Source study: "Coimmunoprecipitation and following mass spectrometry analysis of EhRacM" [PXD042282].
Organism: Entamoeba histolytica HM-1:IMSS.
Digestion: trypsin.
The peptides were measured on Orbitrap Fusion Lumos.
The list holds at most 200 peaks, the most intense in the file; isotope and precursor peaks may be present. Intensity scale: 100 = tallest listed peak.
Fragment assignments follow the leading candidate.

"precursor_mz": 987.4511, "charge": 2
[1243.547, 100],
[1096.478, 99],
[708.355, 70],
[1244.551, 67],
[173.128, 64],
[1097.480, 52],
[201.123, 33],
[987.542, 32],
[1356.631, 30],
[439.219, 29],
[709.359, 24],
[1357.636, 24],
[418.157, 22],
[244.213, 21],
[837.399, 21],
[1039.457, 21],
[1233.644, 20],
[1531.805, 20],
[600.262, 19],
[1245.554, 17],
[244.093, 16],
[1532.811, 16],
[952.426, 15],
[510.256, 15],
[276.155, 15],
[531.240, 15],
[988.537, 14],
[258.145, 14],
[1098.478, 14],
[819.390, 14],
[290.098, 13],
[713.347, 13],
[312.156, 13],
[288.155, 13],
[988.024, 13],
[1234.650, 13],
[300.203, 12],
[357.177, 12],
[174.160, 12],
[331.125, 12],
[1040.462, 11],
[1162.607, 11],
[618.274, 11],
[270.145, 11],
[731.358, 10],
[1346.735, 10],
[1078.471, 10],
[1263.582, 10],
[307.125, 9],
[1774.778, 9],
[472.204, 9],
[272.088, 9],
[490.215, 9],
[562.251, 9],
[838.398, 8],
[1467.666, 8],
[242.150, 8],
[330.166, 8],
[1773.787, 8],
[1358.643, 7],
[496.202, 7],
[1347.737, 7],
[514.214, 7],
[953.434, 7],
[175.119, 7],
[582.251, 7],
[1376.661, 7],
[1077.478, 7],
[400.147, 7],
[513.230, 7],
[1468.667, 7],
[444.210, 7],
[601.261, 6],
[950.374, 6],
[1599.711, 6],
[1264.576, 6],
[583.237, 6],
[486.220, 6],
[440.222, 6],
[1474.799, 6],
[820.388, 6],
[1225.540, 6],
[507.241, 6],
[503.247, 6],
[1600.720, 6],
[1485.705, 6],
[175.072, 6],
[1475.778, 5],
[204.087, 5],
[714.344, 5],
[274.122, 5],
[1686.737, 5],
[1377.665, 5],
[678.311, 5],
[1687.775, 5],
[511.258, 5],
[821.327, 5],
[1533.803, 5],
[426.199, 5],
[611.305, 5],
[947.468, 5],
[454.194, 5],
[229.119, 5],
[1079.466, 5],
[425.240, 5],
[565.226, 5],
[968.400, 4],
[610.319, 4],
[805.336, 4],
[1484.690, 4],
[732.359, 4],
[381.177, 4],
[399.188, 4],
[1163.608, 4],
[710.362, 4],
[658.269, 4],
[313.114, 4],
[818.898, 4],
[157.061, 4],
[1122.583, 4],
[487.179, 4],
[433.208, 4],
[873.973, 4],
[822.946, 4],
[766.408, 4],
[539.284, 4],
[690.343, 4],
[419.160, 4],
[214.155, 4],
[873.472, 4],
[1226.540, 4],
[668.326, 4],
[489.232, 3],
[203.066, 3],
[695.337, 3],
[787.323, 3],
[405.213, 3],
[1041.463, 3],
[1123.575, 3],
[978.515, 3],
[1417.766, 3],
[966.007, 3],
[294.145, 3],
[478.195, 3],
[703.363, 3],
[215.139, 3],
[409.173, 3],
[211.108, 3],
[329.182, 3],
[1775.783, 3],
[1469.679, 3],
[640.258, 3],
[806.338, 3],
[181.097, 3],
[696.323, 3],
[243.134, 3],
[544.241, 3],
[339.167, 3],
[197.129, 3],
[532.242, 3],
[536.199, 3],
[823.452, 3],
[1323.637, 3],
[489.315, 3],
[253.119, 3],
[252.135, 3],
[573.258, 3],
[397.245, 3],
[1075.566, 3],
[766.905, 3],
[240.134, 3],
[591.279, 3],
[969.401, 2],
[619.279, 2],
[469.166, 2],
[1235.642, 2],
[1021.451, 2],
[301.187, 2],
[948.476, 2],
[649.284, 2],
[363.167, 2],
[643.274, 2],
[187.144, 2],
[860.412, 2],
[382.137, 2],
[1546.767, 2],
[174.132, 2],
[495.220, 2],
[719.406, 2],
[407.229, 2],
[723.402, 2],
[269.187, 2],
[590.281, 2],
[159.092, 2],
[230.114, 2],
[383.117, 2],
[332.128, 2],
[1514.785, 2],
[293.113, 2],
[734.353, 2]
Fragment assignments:
276.155  y2
439.219  y3
510.256  y4
611.305  y5
708.355  y6
837.399  y7
952.426  y8
1039.457  y9
1096.478  y10
1243.547  y11
1356.631  y12
1484.690  y13
1599.711  y14
1686.737  y15
1773.787  y16
201.123  b2
288.155  b3
490.215  b5
618.274  b6
731.358  b7
258.145  y2-18
690.343  y6-18
819.390  y7-18
1021.451  y9-18
1078.471  y10-18
1225.540  y11-18
1467.666  y13-17
270.145  b3-18
357.177  b4-18
472.204  b5-18
600.262  b6-18
713.347  b7-18
860.412  b8-18
173.128  a2
590.281  a6
703.363  a7
157.061  internal SS-18
175.072  internal SS
203.066  internal SD
214.155  internal QL-28
242.150  internal QL
244.093  internal DQ
272.088  internal SSD-18
290.098  internal SSD
293.113  internal YE
313.114  internal SDQ-18
331.125  internal SDQ
399.188  internal EPTA
405.213  internal LFGS
418.157  internal SSDQ
433.208  internal PTAY
444.210  internal SDQL
562.251  internal PTAYE
174.132  a2+i
332.128  internal SDQ+i
419.160  internal SSDQ+i
440.222  y3+i
511.258  y4+i
601.261  b6-18+i
619.279  b6+i
709.359  y6+i
710.362  y6+2i
714.344  b7-18+i
732.359  b7+i
820.388  y7-18+i
838.398  y7+i
953.434  y8+i
1040.462  y9+i
1041.463  y9+2i
1079.466  y10-18+i
1097.480  y10+i
1098.478  y10+2i
1226.540  y11-18+i
1244.551  y11+i
1245.554  y11+2i
1357.636  y12+i
1358.643  y12+2i
1468.667  y13-17+i
1469.679  y13-17+2i
1485.705  y13+i
1600.720  y14+i
1774.778  y16+i
1775.783  y16+2i
Rank 1: SISSDQLFGSDEPTAYEK (99%)
Modifications: none | Calculated mass: 1972.8902 Da | Precursor mass error: -1.3 ppm | Share of listed intensity explained: 65% | Backbone bonds with an ion: 15 of 17 | Measured neutral mass: 1972.888 Da